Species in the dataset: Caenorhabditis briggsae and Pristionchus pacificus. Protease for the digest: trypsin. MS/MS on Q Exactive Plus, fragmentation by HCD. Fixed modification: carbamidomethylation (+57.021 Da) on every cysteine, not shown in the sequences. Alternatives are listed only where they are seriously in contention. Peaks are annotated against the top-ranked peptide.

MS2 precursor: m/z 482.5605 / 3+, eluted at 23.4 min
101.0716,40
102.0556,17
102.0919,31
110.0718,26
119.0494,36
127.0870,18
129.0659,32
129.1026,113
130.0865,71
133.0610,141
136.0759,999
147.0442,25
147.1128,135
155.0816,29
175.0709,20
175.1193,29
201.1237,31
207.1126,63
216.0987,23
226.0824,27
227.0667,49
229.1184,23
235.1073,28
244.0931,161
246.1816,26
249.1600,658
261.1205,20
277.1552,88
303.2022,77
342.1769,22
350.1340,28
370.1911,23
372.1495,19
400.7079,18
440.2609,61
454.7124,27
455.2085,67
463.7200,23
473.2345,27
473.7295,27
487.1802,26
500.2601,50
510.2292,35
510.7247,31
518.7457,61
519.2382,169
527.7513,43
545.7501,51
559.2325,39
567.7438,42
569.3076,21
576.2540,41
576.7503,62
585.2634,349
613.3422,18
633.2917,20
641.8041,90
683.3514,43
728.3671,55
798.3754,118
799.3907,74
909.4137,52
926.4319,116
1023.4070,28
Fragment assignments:
- 147.1128: y1 +K
- 246.1816: y2 +V
- 303.2022: y3 +G
- 440.2609: y4 +H
- 569.3076: y5 +E
- 683.3514: y6 +N
- 342.1769: y6^2
- 798.3754: y7 +D
- 926.4319: y8 +Q
- 463.7200: y8^2
- 527.7513: y9^2 +Q
- 585.2634: y10^2 +D
- 641.8041: y11^2 +I
- 277.1552: b2 +YI
- 129.1026: y1-H2O
- 130.0865: y1-NH3
- 909.4137: y8-NH3
- 454.7124: y8-H2O^2
- 455.2085: y8-NH3^2
- 518.7457: y9-H2O^2
- 519.2382: y9-NH3^2
- 576.2540: y10-H2O^2
- 576.7503: y10-NH3^2
- 633.2917: y11-NH3^2
- 249.1600: a2
- 201.1237: ID-CO internal
- 216.0987: DQ-CO internal
- 229.1184: ID internal
- 244.0931: DQ internal
- 372.1495: DQQ internal
- 487.1802: DQQD internal
- 101.0716: immonium Q
- 102.0556: immonium E
- 110.0718: immonium H
- 136.0759: immonium Y
Candidate peptides:
#1 YIDQQDNEHGVK: confident
Theoretical neutral mass: 1444.6583 Da
Explained intensity: 78%
Backbone bonds with an ion: 11 of 11
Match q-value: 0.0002
Protein: methylenetetrahydrofolate reductase (NADPH) (WBGene00105562, A0A2A6CWW5)
Measured neutral mass: 1444.660 Da
Order not fixed by the main ion series: none
Further peaks fit a co-eluting peptide: YADLSHTR (2+, m/z 481.74): y1 175.1193, b2 235.1073, b3 350.1340, y4 500.2601, y5 613.3422, y6 728.3671